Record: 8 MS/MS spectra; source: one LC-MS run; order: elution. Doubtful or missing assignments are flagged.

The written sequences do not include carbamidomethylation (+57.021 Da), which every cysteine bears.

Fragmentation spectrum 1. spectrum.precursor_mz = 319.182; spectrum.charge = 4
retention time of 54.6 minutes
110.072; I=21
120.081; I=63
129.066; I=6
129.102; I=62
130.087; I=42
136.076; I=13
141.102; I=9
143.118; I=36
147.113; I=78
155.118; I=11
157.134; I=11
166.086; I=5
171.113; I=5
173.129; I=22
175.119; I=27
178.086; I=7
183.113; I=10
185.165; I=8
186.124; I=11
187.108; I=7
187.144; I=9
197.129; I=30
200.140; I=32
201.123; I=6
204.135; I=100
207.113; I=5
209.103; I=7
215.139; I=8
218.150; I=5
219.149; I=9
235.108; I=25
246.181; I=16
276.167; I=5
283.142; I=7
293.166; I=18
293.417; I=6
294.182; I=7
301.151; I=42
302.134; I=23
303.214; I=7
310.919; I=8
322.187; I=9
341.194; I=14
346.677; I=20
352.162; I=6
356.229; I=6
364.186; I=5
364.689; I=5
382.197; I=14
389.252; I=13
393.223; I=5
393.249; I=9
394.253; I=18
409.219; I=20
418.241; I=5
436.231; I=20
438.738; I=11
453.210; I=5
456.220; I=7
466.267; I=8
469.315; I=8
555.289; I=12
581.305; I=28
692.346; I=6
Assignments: immonium H 110.072, y1-H2O 129.102, y1-NH3 130.087, y1 147.113, y2-H2O 186.124, y2-NH3 187.108, a2 200.140, y2 204.135, int. IAH 322.187, y3 341.194, y6 2+ 346.677, int. HVD 352.162, y7 2+ 382.197, y8 2+ 438.738, y4 456.220, y5 555.289, y6 692.346
Matches:
#1 NIAVIAHVDHGK	almost certain
Backbone bonds with an ion: 8 of 11

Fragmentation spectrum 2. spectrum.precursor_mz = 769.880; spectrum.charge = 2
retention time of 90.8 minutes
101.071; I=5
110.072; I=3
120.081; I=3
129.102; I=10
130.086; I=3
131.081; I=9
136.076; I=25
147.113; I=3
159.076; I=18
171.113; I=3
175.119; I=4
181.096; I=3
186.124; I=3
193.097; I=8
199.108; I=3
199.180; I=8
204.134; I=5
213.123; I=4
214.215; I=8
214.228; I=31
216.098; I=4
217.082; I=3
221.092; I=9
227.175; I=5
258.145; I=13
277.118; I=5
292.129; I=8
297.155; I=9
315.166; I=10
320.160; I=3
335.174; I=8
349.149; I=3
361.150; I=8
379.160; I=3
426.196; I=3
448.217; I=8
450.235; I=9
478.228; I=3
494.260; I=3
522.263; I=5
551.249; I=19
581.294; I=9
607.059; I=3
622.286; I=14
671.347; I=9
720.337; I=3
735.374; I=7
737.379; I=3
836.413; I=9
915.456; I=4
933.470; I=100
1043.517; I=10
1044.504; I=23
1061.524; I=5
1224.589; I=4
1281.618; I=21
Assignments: immonium Q 101.071, y1-H2O 129.102, y1-NH3 130.086, a2 131.081, immonium Y 136.076, y1 147.113, b2 159.076, int. AV 171.113, int. PT-H2O 181.096, y2-H2O 186.124, int. GY-CO 193.097, int. PT 199.108, y2 204.134, int. SE 217.082, int. GY 221.092, b3 258.145, int. YQ 292.129, b4-H2O 297.155, b4 315.166, int. VGY 320.160, y3 335.174, int. GYQ 349.149, int. VGYQ 448.217, a5 450.235, b5 478.228, y10-H2O 2+ 522.263, y5 551.249, y6 622.286, y7 735.374, y8 836.413, y9-H2O 915.456, y9 933.470, y10-H2O 1043.517, y10-NH3 1044.504, y10 1061.524, y11 1224.589, y12 1281.618
Matches:
#1 SAVGYQPTLASEMGK	almost certain
Backbone bonds with an ion: 12 of 14

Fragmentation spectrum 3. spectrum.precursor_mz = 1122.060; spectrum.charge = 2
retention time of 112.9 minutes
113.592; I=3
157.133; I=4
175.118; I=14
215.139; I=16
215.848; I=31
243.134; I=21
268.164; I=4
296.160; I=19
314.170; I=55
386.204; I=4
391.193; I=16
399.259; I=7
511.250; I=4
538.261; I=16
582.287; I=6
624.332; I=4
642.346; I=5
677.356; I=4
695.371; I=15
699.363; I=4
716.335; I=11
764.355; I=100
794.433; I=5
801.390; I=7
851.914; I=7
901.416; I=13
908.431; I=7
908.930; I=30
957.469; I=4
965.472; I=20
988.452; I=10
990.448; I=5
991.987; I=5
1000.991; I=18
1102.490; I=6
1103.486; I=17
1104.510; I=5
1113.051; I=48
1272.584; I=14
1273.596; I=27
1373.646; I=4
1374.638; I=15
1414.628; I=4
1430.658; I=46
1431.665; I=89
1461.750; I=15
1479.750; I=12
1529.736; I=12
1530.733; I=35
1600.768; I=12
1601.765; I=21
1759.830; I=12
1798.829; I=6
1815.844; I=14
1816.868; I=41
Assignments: y1 175.118, a2 215.139, b2 243.134, b3-H2O 296.160, b3 314.170, y3 391.193, y4 538.261, b7-H2O 624.332, b7 642.346, b8-H2O 695.371, y13 2+ 716.335, y6 764.355, b9-H2O 794.433, y15 2+ 801.390, y16 2+ 851.914, y7 901.416, y18 2+ 908.930, y19 2+ 965.472, y8 988.452, y20-H2O 2+ 991.987, y20 2+ 1000.991, y9 1103.486, prec-H2O 2+ 1113.051, y11 1273.596, y12 1374.638, y13-NH3 1414.628, y13 1431.665, b16-H2O 1461.750, b16 1479.750, y14 1530.733, y15 1601.765, y17 1759.830, y18-H2O 1798.829, y18 1816.868
Matches:
#1 EIAIGGTAVGTGLN[Deamidated]SHPEFSER	more likely than not
#2 EIAIGGTAVGTGLNSHPEFSER isolated at M+1	less likely
#3 EIAIGGTAVGTGINSHPEFSER isolated at M+1	less likely

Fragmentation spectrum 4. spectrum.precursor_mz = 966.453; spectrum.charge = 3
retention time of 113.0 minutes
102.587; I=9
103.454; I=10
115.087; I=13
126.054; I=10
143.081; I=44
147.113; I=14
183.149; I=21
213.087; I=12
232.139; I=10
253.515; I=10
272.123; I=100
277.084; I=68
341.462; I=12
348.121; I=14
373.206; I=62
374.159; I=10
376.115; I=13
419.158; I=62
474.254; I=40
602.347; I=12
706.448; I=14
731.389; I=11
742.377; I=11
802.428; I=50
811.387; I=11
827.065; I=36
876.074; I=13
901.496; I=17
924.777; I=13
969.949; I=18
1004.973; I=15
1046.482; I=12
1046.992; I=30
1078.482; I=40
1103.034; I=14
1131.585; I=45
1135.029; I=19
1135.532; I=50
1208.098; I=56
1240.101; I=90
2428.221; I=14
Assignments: a2 115.087, b2 143.081, y1 147.113, b3 272.123, int. EM[Oxidation] 277.084, int. AEM[Oxidation] 348.121, y3 373.206, b4 419.158, y4 474.254, y5 602.347, y6 731.389, b7 742.377, y7 802.428, y24 3+ 876.074, y8 901.496, y20 2+ 1078.482, y10 1131.585, y21 2+ 1135.029, y21 2+ isotope 1135.532, y23 2+ 1240.101
Matches:
#1 AAEM[Oxidation]PIIMASTEGGM[Dioxidation]DIETVAEKTPEK	about even
#2 AAEM[Oxidation]PIIM[Dioxidation]ASTEGGMDIETVAEKTPEK	less likely
The site of the modification is ambiguous.

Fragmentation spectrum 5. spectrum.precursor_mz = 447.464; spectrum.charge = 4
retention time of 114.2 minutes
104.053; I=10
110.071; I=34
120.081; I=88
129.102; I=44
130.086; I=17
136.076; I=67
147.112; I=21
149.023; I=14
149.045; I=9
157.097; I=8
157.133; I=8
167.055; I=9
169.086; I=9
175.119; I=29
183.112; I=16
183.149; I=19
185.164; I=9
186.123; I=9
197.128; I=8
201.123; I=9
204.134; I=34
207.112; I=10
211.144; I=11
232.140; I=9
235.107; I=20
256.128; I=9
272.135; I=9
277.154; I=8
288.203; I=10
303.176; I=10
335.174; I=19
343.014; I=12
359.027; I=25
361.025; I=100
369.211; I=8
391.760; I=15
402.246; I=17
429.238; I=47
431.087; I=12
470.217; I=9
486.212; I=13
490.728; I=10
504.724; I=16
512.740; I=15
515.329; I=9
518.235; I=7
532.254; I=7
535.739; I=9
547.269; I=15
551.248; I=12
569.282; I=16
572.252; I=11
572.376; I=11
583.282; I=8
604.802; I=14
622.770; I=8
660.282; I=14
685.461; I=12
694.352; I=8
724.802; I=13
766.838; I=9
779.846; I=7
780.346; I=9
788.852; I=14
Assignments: immonium M 104.053, y1-H2O 129.102, y1-NH3 130.086, immonium Y 136.076, y1 147.112, a2 183.149, y2-H2O 186.123, y2 204.134, b2 211.144, int. PSA 256.128, y3 335.174, b4 369.211, y9 2+ 486.212, y11-H2O 2+ 622.770, y12 2+ 660.282, y15-H2O 2+ 779.846, y15-NH3 2+ 780.346, y15 2+ 788.852
Matches:
#1 IPSAVGYQPTLASEMGK plus a calcium ion in place of two protons (+37.947 Da), site not determined	about even

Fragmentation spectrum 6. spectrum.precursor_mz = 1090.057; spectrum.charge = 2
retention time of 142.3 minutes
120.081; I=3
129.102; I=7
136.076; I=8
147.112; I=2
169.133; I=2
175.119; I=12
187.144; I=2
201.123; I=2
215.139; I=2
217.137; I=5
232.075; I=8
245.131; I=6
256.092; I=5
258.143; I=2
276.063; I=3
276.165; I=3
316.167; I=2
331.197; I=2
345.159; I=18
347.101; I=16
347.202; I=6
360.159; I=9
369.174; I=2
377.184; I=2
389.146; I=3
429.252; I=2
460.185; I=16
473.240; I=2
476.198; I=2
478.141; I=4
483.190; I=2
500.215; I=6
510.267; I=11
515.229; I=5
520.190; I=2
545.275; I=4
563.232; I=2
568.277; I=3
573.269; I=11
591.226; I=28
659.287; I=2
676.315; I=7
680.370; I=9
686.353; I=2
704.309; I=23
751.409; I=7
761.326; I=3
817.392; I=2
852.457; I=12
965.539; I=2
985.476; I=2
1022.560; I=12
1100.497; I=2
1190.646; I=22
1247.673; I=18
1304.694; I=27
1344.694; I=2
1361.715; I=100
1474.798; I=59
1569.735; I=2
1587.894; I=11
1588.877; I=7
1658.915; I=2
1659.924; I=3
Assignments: immonium Y 136.076, y1 175.119, int. LT-CO 187.144, int. LT 215.139, a2 217.137, int. CA 232.075, b2 245.131, int. DC 276.063, y2 276.165, int. CAI 345.159, int. DCA 347.101, y3 347.202, b3 360.159, int. LDC 389.146, int. LDCA 460.185, y4 510.267, b4 520.190, a5 563.232, b5 591.226, a6 676.315, y6 680.370, b6 704.309, y7 751.409, b7 817.392, y8 852.457, y9 965.539, y10 1022.560, y12 1190.646, y13 1247.673, y14 1304.694, y15-NH3 1344.694, y15 1361.715, y16 1474.798, y17 1587.894, y18 1658.915, y18 isotope 1659.924
Matches:
#1 MLDCAIIGGGPAGLTAGLYATR isolated at M+1	almost certain
Backbone bonds with an ion: 18 of 21

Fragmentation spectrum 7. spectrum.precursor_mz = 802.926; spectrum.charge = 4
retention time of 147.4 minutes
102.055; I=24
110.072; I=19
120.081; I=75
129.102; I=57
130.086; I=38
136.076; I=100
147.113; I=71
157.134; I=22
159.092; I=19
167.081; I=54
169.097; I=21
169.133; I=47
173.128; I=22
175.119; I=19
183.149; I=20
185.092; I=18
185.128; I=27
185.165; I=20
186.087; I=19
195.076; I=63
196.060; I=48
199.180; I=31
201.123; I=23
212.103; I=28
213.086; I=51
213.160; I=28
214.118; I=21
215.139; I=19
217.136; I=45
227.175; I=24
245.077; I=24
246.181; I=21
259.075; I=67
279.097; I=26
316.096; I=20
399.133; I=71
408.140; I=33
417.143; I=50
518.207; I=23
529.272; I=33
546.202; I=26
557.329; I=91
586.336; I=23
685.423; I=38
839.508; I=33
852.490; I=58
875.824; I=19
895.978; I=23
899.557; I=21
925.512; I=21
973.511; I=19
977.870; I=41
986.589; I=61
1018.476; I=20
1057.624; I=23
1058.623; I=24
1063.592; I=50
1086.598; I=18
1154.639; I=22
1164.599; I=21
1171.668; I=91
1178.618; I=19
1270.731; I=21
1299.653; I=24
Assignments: a1 102.055, immonium F 120.081, y1-H2O 129.102, y1-NH3 130.086, immonium Y 136.076, y1 147.113, int. AI-CO 157.134, int. PA 169.097, y3 2+ 173.128, int. AI 185.128, int. IV-CO 185.165, int. AN 186.087, b2-CH4SO 213.086, int. IV 213.160, int. VN 214.118, int. TL 215.139, int. DE 245.077, y2 246.181, b2-H2O 259.075, int. YD 279.097, b3-H2O 316.096, int. YDE 408.140, b4-H2O 417.143, y5 557.329, y11 2+ 586.336, y6 685.423, y24 3+ 875.824, y16 2+ 895.978, y8 899.557, y9 986.589, b9-H2O 1018.476, y10 1057.624, y10 isotope 1058.623, y11-NH3 1154.639, y11 1171.668, y12 1270.731, b12-H2O 1299.653
Matches:
#1 EM[Oxidation]GTFANLRPAIVYDELVNASTLKPDVVK isolated at M+2	highly likely
Backbone bonds with an ion: 12 of 28

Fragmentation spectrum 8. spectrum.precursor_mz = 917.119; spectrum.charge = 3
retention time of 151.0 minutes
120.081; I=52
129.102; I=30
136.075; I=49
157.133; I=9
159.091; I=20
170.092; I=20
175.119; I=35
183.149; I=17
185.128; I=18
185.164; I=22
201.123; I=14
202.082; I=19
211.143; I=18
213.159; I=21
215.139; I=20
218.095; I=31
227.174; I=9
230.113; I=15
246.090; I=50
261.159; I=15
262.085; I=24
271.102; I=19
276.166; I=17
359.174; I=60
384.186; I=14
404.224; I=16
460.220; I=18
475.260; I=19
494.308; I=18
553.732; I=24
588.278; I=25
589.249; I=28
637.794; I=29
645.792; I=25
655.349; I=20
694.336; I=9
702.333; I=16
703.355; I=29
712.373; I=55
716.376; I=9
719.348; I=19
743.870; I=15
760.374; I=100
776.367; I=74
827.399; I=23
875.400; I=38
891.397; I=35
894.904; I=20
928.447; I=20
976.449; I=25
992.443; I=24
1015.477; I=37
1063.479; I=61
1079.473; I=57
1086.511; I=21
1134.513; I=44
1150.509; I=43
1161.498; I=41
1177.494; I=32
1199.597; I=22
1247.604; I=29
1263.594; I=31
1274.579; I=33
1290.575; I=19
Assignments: y1 175.119, a2 218.095, int. TGA 230.113, b2 246.090, y2 276.166, b3 359.174, y3 404.224, b4 460.220, y4 475.260, b6 588.278, y6 703.355, y7 760.374, y8 875.400, y9 976.449, y10 1063.479, y11 1134.513, b12 1177.494, y12 1247.604, b13 1290.575
Matches:
#1 NMITGAAQM[Oxidation]DGAILVIASTDGPMAQTR	more likely than not
#2 NMITGAAQMDGAILVIASTDGPM[Oxidation]AQTR	less likely
The site of the modification is ambiguous.

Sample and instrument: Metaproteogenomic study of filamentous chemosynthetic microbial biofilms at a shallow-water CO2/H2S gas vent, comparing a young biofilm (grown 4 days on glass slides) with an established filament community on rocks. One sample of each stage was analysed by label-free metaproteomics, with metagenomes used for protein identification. Conditions of this sample: organism: microbial mat metagenome (Epsilon- and Gammaproteobacteria); material: filamentous microbial biofilm; setting: shallow-water marine gas vent, about 3 m depth; extract: total protein, Laemmli buffer and urea, in-gel trypsin digest; method: label-free nanoLC-MS/MS, C18, Q Exactive HF, data-dependent acquisition. Proteins were digested with trypsin.